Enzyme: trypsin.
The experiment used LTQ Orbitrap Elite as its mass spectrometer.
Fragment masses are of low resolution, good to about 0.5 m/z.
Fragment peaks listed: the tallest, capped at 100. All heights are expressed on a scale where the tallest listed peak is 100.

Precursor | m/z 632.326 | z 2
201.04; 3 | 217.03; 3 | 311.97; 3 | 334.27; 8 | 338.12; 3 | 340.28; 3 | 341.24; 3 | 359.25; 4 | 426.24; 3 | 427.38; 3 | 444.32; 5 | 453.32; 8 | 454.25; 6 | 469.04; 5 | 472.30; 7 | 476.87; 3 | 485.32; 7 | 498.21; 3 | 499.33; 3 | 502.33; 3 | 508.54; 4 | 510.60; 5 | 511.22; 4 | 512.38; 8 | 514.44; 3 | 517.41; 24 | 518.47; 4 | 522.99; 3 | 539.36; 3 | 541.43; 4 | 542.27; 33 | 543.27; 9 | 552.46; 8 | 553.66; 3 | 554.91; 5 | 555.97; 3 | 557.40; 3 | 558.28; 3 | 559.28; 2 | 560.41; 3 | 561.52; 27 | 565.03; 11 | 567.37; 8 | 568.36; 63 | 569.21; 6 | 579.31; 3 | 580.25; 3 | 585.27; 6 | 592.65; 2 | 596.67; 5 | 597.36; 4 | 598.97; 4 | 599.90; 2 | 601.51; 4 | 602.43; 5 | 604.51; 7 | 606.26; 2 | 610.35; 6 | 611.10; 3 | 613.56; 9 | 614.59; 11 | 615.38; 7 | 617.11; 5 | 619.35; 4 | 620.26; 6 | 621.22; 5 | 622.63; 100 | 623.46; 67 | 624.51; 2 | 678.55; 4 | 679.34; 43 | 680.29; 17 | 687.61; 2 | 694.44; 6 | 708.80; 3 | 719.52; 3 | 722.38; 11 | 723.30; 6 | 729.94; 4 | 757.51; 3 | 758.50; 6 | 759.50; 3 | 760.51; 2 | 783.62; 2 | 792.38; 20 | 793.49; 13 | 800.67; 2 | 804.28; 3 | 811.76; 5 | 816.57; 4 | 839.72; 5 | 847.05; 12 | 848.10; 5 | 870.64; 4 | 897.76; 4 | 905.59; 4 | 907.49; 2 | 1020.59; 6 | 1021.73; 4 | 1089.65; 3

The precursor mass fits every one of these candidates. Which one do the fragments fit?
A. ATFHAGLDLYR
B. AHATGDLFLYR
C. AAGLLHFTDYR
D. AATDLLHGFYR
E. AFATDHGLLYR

D fits best. Counting the matched b and y ions gives 7 for A, 4 for B, 7 for C, 17 for D and 6 for E.

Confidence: secure, 99%
Assigned peaks: y2 at 338.12; y3 at 485.32; y4 at 542.27; y5 at 679.34; y6 at 792.38; y7 at 905.59; y7^2 at 453.32; y8 at 1020.59; y9^2 at 561.52; b4 at 359.25; b5 at 472.30; b6 at 585.27; b7 at 722.38; b4-18 at 341.24; b6-18 at 567.37; y4 M+1 at 543.27; y5 M+1 at 680.29; b7 M+1 at 723.30; y6 M+1 at 793.49; y8 M+1 at 1021.73